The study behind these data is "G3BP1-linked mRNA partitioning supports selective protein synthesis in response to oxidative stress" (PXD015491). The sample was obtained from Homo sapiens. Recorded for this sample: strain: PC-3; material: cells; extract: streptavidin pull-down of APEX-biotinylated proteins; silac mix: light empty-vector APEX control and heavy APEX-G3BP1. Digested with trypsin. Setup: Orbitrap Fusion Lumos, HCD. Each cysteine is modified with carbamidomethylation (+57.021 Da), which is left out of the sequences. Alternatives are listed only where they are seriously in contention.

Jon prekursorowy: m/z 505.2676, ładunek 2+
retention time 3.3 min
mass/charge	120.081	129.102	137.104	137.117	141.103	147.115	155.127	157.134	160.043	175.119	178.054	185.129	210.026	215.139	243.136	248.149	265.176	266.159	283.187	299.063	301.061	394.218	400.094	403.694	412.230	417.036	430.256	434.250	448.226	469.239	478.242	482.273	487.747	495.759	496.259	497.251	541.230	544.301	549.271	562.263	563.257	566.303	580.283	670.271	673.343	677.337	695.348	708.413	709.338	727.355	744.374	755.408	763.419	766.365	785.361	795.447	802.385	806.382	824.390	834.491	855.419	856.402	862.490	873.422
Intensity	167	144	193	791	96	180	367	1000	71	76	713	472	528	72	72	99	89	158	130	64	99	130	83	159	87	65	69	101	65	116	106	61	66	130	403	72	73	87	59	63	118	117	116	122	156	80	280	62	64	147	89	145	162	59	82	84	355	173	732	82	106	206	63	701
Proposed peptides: {"K(+8)AEENFQK(+8)": "near certain, 99%"}
Mods: a heavy SILAC label on K1 and a heavy SILAC label on K8 | Formula: C31[13C]12H68N8[15N]4O15 | Calculated mass: 1008.5211 Da | Precursor error: -0.5 ppm | Backbone bonds with an ion: 7 of 7 | Source protein: Antiviral innate immune response effector IFIT1 (IFIT1, P09914) | Protein positions: 358-365 | Protein's organism: Homo sapiens | Observed mass: 1008.521 Da
Fragment annotation:
m/z 137.117: y1-H2O
m/z 873.422: y7
m/z 496.259: prec-H2O(2+)
m/z 155.127: y1
m/z 802.385: y6
m/z 856.402: y7-NH3
m/z 120.081: imm F
m/z 266.159: y2-NH3
m/z 673.343: y5
m/z 727.355: b6
m/z 283.187: y2
m/z 563.257: b5-NH3
m/z 580.283: b5
m/z 855.419: b7
m/z 265.176: y2-H2O
m/z 544.301: y4
m/z 785.361: y6-NH3
m/z 430.256: y3
m/z 448.226: b4-H2O
m/z 709.338: b6-H2O